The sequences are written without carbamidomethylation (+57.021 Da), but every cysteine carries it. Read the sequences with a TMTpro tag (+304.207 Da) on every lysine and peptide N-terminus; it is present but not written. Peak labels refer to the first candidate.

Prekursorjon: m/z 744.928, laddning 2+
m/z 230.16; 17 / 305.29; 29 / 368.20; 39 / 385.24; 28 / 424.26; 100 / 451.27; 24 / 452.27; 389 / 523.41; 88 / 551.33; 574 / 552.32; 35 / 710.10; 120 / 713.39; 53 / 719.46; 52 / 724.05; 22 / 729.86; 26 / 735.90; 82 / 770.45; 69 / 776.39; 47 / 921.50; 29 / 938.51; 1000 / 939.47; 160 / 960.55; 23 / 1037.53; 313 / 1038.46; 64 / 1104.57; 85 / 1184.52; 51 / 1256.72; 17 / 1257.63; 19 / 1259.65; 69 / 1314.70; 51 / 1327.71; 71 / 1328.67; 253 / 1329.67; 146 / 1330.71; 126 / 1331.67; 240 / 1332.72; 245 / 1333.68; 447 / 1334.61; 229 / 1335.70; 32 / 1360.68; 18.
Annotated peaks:
* 385.24 = y3 +PLR
* 713.39 = y7
* 770.45 = y8 +G
* 938.51 = y10 +PA
* 1037.53 = y11 +V
* 452.27 = b1 +F
* 551.33 = b2 +V
* 719.46 = b4 +PA
* 776.39 = b5 +G
* 960.55 = b7 +PS
* 1104.57 = b9 +GS
* 1314.70 = b11 +PL
* 368.20 = y3-NH3
* 921.50 = y10-NH3
* 424.26 = a1
* 523.41 = a2
* 735.90 = parent-H2O 2+
* 552.32 = b2 isotope
* 939.47 = y10 isotope
* 1038.46 = y11 isotope
Rank 1: FVPAGPSGSPLR, 0.99
Calculated monoisotopic mass: 1487.8421 Da | Bonds covered: 7 of 11

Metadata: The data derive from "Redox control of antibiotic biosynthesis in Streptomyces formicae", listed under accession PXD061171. Sample from Streptomyces formicae. The sample: material: whole-cell biomass; medium: SFM agar; time: 5 days growth. The peptides result from digestion with trypsin. Run on Orbitrap Eclipse, fragmented with CID. MS2 resolution: low (0.5 m/z tolerance).